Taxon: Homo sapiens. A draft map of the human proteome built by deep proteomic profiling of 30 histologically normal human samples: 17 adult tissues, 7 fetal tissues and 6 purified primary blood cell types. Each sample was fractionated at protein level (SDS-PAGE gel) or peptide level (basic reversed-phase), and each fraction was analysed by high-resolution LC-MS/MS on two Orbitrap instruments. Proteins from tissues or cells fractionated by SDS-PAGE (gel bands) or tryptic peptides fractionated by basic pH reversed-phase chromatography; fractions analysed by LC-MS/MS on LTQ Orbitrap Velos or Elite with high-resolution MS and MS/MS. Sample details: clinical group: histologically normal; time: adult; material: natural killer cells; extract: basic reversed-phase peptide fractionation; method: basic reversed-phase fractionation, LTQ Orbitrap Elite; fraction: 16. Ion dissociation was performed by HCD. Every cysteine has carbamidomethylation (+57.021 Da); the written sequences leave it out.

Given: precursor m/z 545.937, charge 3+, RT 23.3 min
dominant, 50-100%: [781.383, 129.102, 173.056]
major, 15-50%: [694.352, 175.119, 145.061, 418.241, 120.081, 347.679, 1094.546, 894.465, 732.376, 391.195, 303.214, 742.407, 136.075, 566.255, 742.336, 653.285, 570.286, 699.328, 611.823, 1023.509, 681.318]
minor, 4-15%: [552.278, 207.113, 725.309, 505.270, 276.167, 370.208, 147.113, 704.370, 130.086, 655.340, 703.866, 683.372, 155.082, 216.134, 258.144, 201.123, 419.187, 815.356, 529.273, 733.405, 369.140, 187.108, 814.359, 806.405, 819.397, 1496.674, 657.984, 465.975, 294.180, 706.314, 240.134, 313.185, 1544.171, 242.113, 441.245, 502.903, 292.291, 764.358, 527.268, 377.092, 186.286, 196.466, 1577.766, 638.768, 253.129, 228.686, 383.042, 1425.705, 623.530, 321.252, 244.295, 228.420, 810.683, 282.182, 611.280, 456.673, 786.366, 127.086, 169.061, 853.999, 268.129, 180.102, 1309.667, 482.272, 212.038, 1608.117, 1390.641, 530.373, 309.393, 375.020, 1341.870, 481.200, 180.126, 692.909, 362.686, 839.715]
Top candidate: (+43.01)-EGPSKAEISFEDRK (very strong)
PTMs: carbamylation on the N-terminus
Calculated monoisotopic mass: 1634.7900 Da
Share of listed intensity explained: 55%
Backbone bonds with an ion: 12 of 13
Protein match: Filamin-A (FLNA, P21333)
Residues: 2276-2289
Stretches of unproven order: F10-E11
Marked peaks:
  147.113 y1
  303.214 y2
  418.241 y3
  694.352 y5
  347.679 y5++
  781.383 y6
  391.195 y6++
  894.465 y7
  1023.509 y8
  1094.546 y9
  611.823 y10++
  1309.667 y11
  655.340 y11++
  703.866 y12++
  732.376 y13++
  173.056 b1
  742.336 b7
  129.102 y1-H2O
  130.086 y1-NH3
  529.273 y4-H2O
  764.358 y6-NH3
  725.309 b7-NH3
  145.061 a1
  127.086 int. GP-CO
  155.082 int. GP
  201.123 int. IS
  216.134 int. SK
  242.113 int. GPS
  313.185 int. PSK
  370.208 int. GPSK
  120.081 imm F
  704.370 y12++ iso1